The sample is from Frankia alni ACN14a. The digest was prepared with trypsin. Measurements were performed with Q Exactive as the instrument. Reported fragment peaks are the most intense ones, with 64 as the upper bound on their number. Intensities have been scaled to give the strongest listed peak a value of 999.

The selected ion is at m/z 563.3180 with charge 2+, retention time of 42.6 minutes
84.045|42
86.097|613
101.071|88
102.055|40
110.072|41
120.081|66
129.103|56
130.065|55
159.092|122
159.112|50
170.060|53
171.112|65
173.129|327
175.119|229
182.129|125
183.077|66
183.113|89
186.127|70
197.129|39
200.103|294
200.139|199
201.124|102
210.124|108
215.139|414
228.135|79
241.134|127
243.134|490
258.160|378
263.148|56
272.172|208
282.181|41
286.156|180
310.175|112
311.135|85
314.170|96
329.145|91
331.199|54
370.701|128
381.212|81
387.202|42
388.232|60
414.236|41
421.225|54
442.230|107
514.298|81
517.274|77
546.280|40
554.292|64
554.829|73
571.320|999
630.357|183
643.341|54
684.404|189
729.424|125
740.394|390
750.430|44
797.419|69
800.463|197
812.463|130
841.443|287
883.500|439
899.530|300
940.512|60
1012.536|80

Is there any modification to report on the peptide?
No, none.

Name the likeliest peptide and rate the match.
1. IEAQIPGLER (confidence 0.99)

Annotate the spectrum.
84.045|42 E-H2O immonium
86.097|613 L/I immonium
101.071|88 Q immonium
102.055|40 E immonium
110.072|41 ?
120.081|66 ?
129.103|56 ?
130.065|55 ?
159.092|122 ?
159.112|50 ?
170.060|53 ?
171.112|65 GL internal
173.129|327 ?
175.119|229 y1
182.129|125 ?
183.077|66 ?
183.113|89 ?
186.127|70 ?
197.129|39 ?
200.103|294 AQ internal
200.139|199 ?
201.124|102 ?
210.124|108 ?
215.139|414 a2
228.135|79 ?
241.134|127 ?
243.134|490 b2
258.160|378 ?
263.148|56 ?
272.172|208 ?
282.181|41 ?
286.156|180 ?
310.175|112 ?
311.135|85 EAQ-H2O internal
314.170|96 b3
329.145|91 EAQ internal
331.199|54 ?
370.701|128 ?
381.212|81 ?
387.202|42 ?
388.232|60 ?
414.236|41 a4
421.225|54 ?
442.230|107 b4
514.298|81 ?
517.274|77 ?
546.280|40 ?
554.292|64 y5-NH3
554.829|73 ?
571.320|999 y5
630.357|183 ?
643.341|54 ?
684.404|189 y6
729.424|125 ?
740.394|390 ?
750.430|44 ?
797.419|69 ?
800.463|197 ?
812.463|130 y7
841.443|287 ?
883.500|439 y8
899.530|300 ?
940.512|60 ?
1012.536|80 y9